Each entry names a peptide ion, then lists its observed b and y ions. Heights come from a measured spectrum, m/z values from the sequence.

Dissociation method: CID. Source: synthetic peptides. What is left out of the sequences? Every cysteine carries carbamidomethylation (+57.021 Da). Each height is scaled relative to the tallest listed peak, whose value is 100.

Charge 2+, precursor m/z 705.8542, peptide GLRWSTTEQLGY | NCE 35
mz:239.103 ab:7 (y2),
mz:327.214 ab:10 (b3),
mz:352.187 ab:12 (y3),
mz:466.235 ab:1 (b8++),
mz:480.245 ab:10 (y4),
mz:513.293 ab:10 (b4),
mz:530.265 ab:20 (b9++),
mz:586.807 ab:100 (b10++),
mz:600.325 ab:13 (b5),
mz:609.288 ab:7 (y5),
mz:615.317 ab:42 (b11++),
mz:620.801 ab:4 (y10++),
mz:677.344 ab:5 (y11++),
mz:802.421 ab:15 (b7),
mz:811.383 ab:7 (y7),
mz:898.415 ab:4 (y8),
mz:931.463 ab:26 (b8),
mz:1059.522 ab:45 (b9),
mz:1084.495 ab:10 (y9),
mz:1172.606 ab:19 (b10),
mz:1229.627 ab:4 (b11)

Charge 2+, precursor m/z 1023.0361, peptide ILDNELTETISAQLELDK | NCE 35
mz:375.224 ab:8 (y3),
mz:456.245 ab:7 (b4),
mz:504.266 ab:13 (y4),
mz:585.288 ab:8 (b5),
mz:617.350 ab:16 (y5),
mz:623.830 ab:7 (y11++),
mz:698.372 ab:10 (b6),
mz:745.409 ab:30 (y6),
mz:799.420 ab:5 (b7),
mz:816.446 ab:100 (y7),
mz:903.478 ab:97 (y8),
mz:928.462 ab:21 (b8),
mz:966.494 ab:26 (y17++),
mz:1016.562 ab:16 (y9),
mz:1029.510 ab:5 (b9),
mz:1117.610 ab:51 (y10),
mz:1142.594 ab:18 (b10),
mz:1229.626 ab:31 (b11),
mz:1246.652 ab:38 (y11),
mz:1300.663 ab:8 (b12),
mz:1347.700 ab:41 (y12),
mz:1428.722 ab:7 (b13),
mz:1460.784 ab:25 (y13),
mz:1541.806 ab:10 (b14),
mz:1670.848 ab:13 (b15),
mz:1783.932 ab:5 (b16),
mz:1818.897 ab:3 (y16),
mz:1898.959 ab:15 (b17)

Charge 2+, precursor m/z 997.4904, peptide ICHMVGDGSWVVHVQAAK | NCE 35
mz:411.181 ab:17 (b3),
mz:417.246 ab:17 (y4),
mz:516.314 ab:11 (y5),
mz:542.221 ab:28 (b4),
mz:641.290 ab:44 (b5),
mz:653.373 ab:44 (y6),
mz:698.311 ab:11 (b6),
mz:752.441 ab:39 (y7),
mz:789.371 ab:11 (b14++),
mz:813.338 ab:61 (b7),
mz:851.510 ab:39 (y8),
mz:853.401 ab:17 (b15++),
mz:860.933 ab:100 (y16++),
mz:870.360 ab:11 (b8),
mz:888.919 ab:33 (b16++),
mz:924.438 ab:67 (b17++),
mz:940.948 ab:17 (y17++),
mz:957.392 ab:11 (b9),
mz:1037.589 ab:17 (y9),
mz:1124.621 ab:11 (y10),
mz:1143.471 ab:11 (b10),
mz:1181.643 ab:83 (y11),
mz:1242.539 ab:28 (b11),
mz:1296.670 ab:17 (y12),
mz:1341.608 ab:44 (b12),
mz:1353.691 ab:94 (y13),
mz:1452.759 ab:50 (y14),
mz:1478.667 ab:22 (b13),
mz:1577.735 ab:17 (b14),
mz:1583.800 ab:17 (y15),
mz:1705.794 ab:11 (b15)

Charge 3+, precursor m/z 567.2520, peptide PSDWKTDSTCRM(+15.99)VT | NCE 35
mz:185.092 ab:6 (b2),
mz:219.134 ab:2 (y2),
mz:300.119 ab:8 (b3),
mz:341.654 ab:1 (y5++),
mz:358.174 ab:4 (b6++),
mz:392.178 ab:2 (y6++),
mz:415.688 ab:23 (b7++),
mz:435.694 ab:4 (y7++),
mz:459.204 ab:10 (b8++),
mz:486.198 ab:10 (b4),
mz:493.208 ab:5 (y8++),
mz:509.727 ab:7 (b9++),
mz:522.270 ab:11 (y4),
mz:543.731 ab:12 (y9++),
mz:589.743 ab:1 (b10++),
mz:607.779 ab:6 (y10++),
mz:614.293 ab:7 (b5),
mz:667.793 ab:4 (b11++),
mz:682.301 ab:12 (y5),
mz:700.818 ab:46 (y11++),
mz:715.341 ab:4 (b6),
mz:741.311 ab:14 (b12++),
mz:758.332 ab:69 (y12++),
mz:783.349 ab:7 (y6),
mz:790.845 ab:56 (b13++),
mz:801.848 ab:100 (y13++),
mz:830.368 ab:4 (b7),
mz:870.381 ab:13 (y7),
mz:917.400 ab:4 (b8),
mz:985.408 ab:6 (y8),
mz:1086.455 ab:4 (y9)

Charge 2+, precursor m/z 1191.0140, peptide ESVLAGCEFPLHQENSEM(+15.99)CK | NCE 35
mz:454.179 ab:6 (y3),
mz:583.221 ab:3 (y4),
mz:670.253 ab:10 (y5),
mz:768.334 ab:6 (y12++),
mz:784.296 ab:16 (y6),
mz:846.366 ab:10 (b8),
mz:913.339 ab:23 (y7),
mz:941.382 ab:39 (y15++),
mz:976.900 ab:26 (y16++),
mz:993.435 ab:13 (b9),
mz:1033.442 ab:26 (y17++),
mz:1041.398 ab:26 (y8),
mz:1082.977 ab:10 (y18++),
mz:1117.961 ab:6 (b19++),
mz:1178.457 ab:29 (y9),
mz:1291.541 ab:6 (y10),
mz:1340.630 ab:23 (b12),
mz:1388.593 ab:100 (y11),
mz:1468.689 ab:13 (b13),
mz:1535.662 ab:26 (y12),
mz:1597.732 ab:16 (b14),
mz:1664.704 ab:10 (y13),
mz:1711.774 ab:6 (b15),
mz:1798.807 ab:3 (b16),
mz:1881.756 ab:10 (y15),
mz:1927.849 ab:10 (b17)

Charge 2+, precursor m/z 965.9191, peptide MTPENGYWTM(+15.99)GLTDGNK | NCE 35
mz:318.177 ab:2 (y3),
mz:433.204 ab:1 (y4),
mz:534.252 ab:3 (y5),
mz:704.357 ab:5 (y7),
mz:793.319 ab:2 (b7),
mz:849.875 ab:100 (y15++),
mz:851.393 ab:23 (y8),
mz:900.399 ab:3 (y16++),
mz:952.440 ab:6 (y9),
mz:1138.520 ab:8 (y10),
mz:1227.481 ab:1 (b10),
mz:1301.583 ab:2 (y11),
mz:1358.604 ab:4 (y12),
mz:1397.586 ab:2 (b12),
mz:1472.647 ab:3 (y13),
mz:1613.661 ab:2 (b14),
mz:1698.743 ab:2 (y15)

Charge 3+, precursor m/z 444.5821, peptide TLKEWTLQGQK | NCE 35
mz:147.113 ab:4 (y1),
mz:215.139 ab:24 (b2),
mz:230.629 ab:8 (y4++),
mz:275.171 ab:3 (y2),
mz:287.171 ab:20 (y5++),
mz:329.682 ab:9 (b5++),
mz:332.193 ab:43 (y3),
mz:337.695 ab:10 (y6++),
mz:343.234 ab:6 (b3),
mz:380.205 ab:31 (b6++),
mz:430.735 ab:6 (y7++),
mz:436.747 ab:38 (b7++),
mz:460.251 ab:96 (y4),
mz:472.277 ab:3 (b4),
mz:495.256 ab:9 (y8++),
mz:500.777 ab:20 (b8++),
mz:529.287 ab:4 (b9++),
mz:559.304 ab:100 (y9++),
mz:573.336 ab:55 (y5),
mz:593.317 ab:47 (b10++),
mz:615.846 ab:30 (y10++),
mz:658.356 ab:14 (b5),
mz:674.383 ab:6 (y6),
mz:759.404 ab:28 (b6),
mz:872.488 ab:8 (b7)

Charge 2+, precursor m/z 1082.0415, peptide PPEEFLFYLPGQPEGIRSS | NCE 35
mz:324.155 ab:3 (b3),
mz:349.183 ab:1 (y3),
mz:453.198 ab:10 (b4),
mz:519.289 ab:7 (y5),
mz:600.266 ab:7 (b5),
mz:648.331 ab:1 (y6),
mz:713.350 ab:10 (b6),
mz:745.384 ab:23 (y7),
mz:855.946 ab:1 (y15++),
mz:860.419 ab:10 (b7),
mz:873.442 ab:3 (y8),
mz:930.464 ab:6 (y9),
mz:986.004 ab:6 (b17++),
mz:1023.482 ab:17 (b8),
mz:1027.517 ab:100 (y10),
mz:1029.520 ab:23 (b18++),
mz:1033.515 ab:3 (y18++),
mz:1136.566 ab:26 (b9),
mz:1140.601 ab:27 (y11),
mz:1233.619 ab:1 (b10),
mz:1303.664 ab:25 (y12),
mz:1418.699 ab:7 (b12),
mz:1450.733 ab:20 (y13),
mz:1563.817 ab:7 (y14),
mz:1644.794 ab:2 (b14),
mz:1710.885 ab:3 (y15),
mz:1839.928 ab:1 (y16)

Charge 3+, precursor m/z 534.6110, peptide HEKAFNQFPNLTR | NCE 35
mz:267.109 ab:2 (b2),
mz:276.167 ab:2 (y2),
mz:300.677 ab:13 (y5++),
mz:364.180 ab:3 (b6++),
mz:374.211 ab:5 (y6++),
mz:389.251 ab:3 (y3),
mz:428.209 ab:3 (b7++),
mz:438.240 ab:1 (y7++),
mz:501.743 ab:20 (b8++),
mz:503.294 ab:7 (y4),
mz:600.346 ab:100 (y5),
mz:613.309 ab:4 (b5),
mz:663.833 ab:1 (b11++),
mz:668.362 ab:5 (y11++),
mz:714.357 ab:2 (b12++),
mz:727.352 ab:3 (b6),
mz:732.883 ab:9 (y12++),
mz:747.415 ab:18 (y6),
mz:855.411 ab:2 (b7),
mz:875.473 ab:3 (y7),
mz:1002.479 ab:4 (b8)

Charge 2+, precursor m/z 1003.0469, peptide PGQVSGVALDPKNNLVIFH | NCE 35
mz:283.140 ab:1 (b3),
mz:303.145 ab:3 (y2),
mz:382.208 ab:5 (b4),
mz:416.229 ab:5 (y3),
mz:469.241 ab:2 (b5),
mz:515.298 ab:2 (y4),
mz:526.262 ab:3 (b6),
mz:625.330 ab:11 (b7),
mz:696.367 ab:9 (b8),
mz:742.425 ab:2 (y6),
mz:795.436 ab:2 (b16++),
mz:809.452 ab:14 (b9),
mz:812.446 ab:4 (y15++),
mz:851.978 ab:1 (b17++),
mz:856.468 ab:3 (y7),
mz:861.981 ab:20 (y16++),
mz:924.479 ab:89 (b10),
mz:925.512 ab:54 (b18++),
mz:954.521 ab:1 (y18++),
mz:984.562 ab:1 (y8),
mz:1081.615 ab:100 (y9),
mz:1149.626 ab:1 (b12),
mz:1196.642 ab:11 (y10),
mz:1309.726 ab:6 (y11),
mz:1380.763 ab:12 (y12),
mz:1479.832 ab:1 (y13),
mz:1490.796 ab:2 (b15),
mz:1536.853 ab:3 (y14),
mz:1589.865 ab:9 (b16),
mz:1623.885 ab:3 (y15),
mz:1702.949 ab:10 (b17),
mz:1850.017 ab:4 (b18),
mz:1851.012 ab:5 (y17)

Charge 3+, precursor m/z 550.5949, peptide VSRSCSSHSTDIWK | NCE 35
mz:187.108 ab:3 (b2),
mz:215.624 ab:2 (b4++),
mz:331.679 ab:1 (y5++),
mz:333.192 ab:12 (y2),
mz:343.209 ab:2 (b3),
mz:382.671 ab:1 (b7++),
mz:430.241 ab:2 (b4),
mz:443.725 ab:20 (y7++),
mz:446.276 ab:49 (y3),
mz:451.201 ab:29 (b8++),
mz:487.241 ab:6 (y8++),
mz:494.717 ab:21 (b9++),
mz:530.757 ab:4 (y9++),
mz:545.241 ab:66 (b10++),
mz:561.303 ab:3 (y4),
mz:590.271 ab:4 (b5),
mz:602.754 ab:100 (b11++),
mz:610.772 ab:3 (y10++),
mz:654.288 ab:5 (y11++),
mz:659.296 ab:61 (b12++),
mz:662.351 ab:13 (y5),
mz:677.304 ab:8 (b6),
mz:732.338 ab:10 (y12++),
mz:749.383 ab:46 (y6),
mz:752.336 ab:35 (b13++),
mz:764.336 ab:25 (b7),
mz:775.854 ab:16 (y13++),
mz:886.442 ab:6 (y7),
mz:901.394 ab:3 (b8),
mz:973.474 ab:2 (y8),
mz:1204.501 ab:1 (b11),
mz:1317.585 ab:1 (b12)

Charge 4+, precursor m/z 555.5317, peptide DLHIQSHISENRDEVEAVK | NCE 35
mz:223.634 ab:3 (y4++),
mz:229.118 ab:5 (b2),
mz:317.218 ab:8 (y3),
mz:344.514 ab:3 (b9+++),
mz:366.177 ab:21 (b3),
mz:416.209 ab:18 (b7++),
mz:463.572 ab:5 (y12+++),
mz:472.751 ab:15 (b8++),
mz:477.576 ab:5 (b12+++),
mz:479.261 ab:5 (b4),
mz:509.258 ab:8 (y13+++),
mz:516.267 ab:10 (b9++),
mz:530.275 ab:38 (y9++),
mz:538.269 ab:15 (y14+++),
mz:545.329 ab:5 (y5),
mz:580.788 ab:26 (b10++),
mz:591.955 ab:8 (b15+++),
mz:594.796 ab:8 (y10++),
mz:607.320 ab:18 (b5),
mz:618.650 ab:100 (y16+++),
mz:634.970 ab:33 (b16+++),
mz:638.312 ab:100 (y11++),
mz:658.649 ab:49 (b17+++),
mz:664.336 ab:90 (y17+++),
mz:674.372 ab:5 (y6),
mz:691.671 ab:5 (b18+++),
mz:694.854 ab:69 (y12++),
mz:773.374 ab:3 (b13++),
mz:789.399 ab:5 (y7),
mz:806.900 ab:13 (y14++),
mz:831.411 ab:10 (b7),
mz:837.895 ab:5 (b14++),
mz:870.929 ab:10 (y15++),
mz:887.429 ab:3 (b15++),
mz:927.471 ab:3 (y16++),
mz:951.951 ab:10 (b16++),
mz:987.469 ab:28 (b17++)

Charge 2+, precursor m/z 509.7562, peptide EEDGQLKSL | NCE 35
mz:219.134 ab:77 (y2),
mz:230.660 ab:5 (y4++),
mz:259.092 ab:7 (b2),
mz:347.229 ab:100 (y3),
mz:374.119 ab:1 (b3),
mz:380.714 ab:10 (y7++),
mz:400.693 ab:1 (b7++),
mz:431.141 ab:1 (b4),
mz:444.209 ab:15 (b8++),
mz:445.235 ab:7 (y8++),
mz:460.313 ab:76 (y4),
mz:559.199 ab:6 (b5),
mz:588.372 ab:6 (y5),
mz:645.393 ab:17 (y6),
mz:672.284 ab:14 (b6),
mz:760.420 ab:32 (y7),
mz:800.378 ab:23 (b7),
mz:887.411 ab:10 (b8),
mz:889.463 ab:5 (y8)

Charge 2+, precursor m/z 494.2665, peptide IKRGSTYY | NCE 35
mz:182.081 ab:15 (y1),
mz:228.158 ab:2 (b4++),
mz:242.186 ab:1 (b2),
mz:322.198 ab:4 (b6++),
mz:345.145 ab:16 (y2),
mz:398.287 ab:6 (b3),
mz:403.730 ab:100 (b7++),
mz:437.725 ab:12 (y7++),
mz:455.309 ab:2 (b4),
mz:542.341 ab:6 (b5),
mz:643.389 ab:6 (b6),
mz:746.347 ab:13 (y6),
mz:806.452 ab:29 (b7),
mz:874.442 ab:3 (y7)